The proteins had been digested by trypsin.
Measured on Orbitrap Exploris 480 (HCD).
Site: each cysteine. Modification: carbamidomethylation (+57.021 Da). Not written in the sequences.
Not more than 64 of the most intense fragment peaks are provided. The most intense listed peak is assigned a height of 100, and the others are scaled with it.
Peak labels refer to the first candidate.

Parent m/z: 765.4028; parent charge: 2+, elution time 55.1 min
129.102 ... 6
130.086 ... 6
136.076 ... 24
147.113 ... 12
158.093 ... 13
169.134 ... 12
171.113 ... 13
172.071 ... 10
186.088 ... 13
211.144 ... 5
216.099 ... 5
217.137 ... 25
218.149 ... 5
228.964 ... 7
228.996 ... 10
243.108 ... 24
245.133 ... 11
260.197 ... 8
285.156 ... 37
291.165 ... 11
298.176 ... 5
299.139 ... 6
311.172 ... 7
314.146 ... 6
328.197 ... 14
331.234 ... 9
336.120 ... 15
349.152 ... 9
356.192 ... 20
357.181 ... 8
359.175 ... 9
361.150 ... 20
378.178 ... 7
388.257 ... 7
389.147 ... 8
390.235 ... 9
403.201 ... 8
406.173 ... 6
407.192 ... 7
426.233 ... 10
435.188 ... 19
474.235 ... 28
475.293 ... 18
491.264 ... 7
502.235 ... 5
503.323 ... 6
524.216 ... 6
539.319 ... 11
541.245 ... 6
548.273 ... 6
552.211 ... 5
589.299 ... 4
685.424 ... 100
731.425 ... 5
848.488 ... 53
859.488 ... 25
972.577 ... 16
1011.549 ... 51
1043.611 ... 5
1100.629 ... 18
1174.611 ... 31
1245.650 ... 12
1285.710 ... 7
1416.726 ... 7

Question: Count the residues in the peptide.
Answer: Peptide length = 13 residues.

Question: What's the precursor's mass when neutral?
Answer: Neutral mass = 2 × (m/z − 1.00728) = 1528.791 Da.

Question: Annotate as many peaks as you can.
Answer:
129.10	y1-H2O
130.09	y1-NH3
136.08	imm. Y
147.11	y1
158.09	int. NA-CO
171.11	b2
172.07	int. GN
186.09	int. NA
211.14	int. PL
216.10	int. SQ
243.11	int. GNA
260.20	y2
285.16	b3
298.18	int. PLS
328.20	a4
349.15	int. NAY
356.19	b4
388.26	y3
406.17	int. GNAY
426.23	int. PLSQ
475.29	y4
502.24	b5-NH3
539.32	int. PLSQL
685.42	y6
848.49	y7
1011.55	y8
1174.61	y9
1245.65	y10
1416.73	y12

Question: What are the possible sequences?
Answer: IGNAYYYPLSQLK
Confidence in the match: 99%
Not ruled out: nothing close
Another precursor seems to contribute: IMNAGALGAEVIVSGK [z=2] - b2 245.13, y3 291.17, b3 359.18, y4 390.24, y5 503.32, y7 731.43, y9 859.49, y10 972.58, y11 1043.61, y12 1100.63, y14 1285.71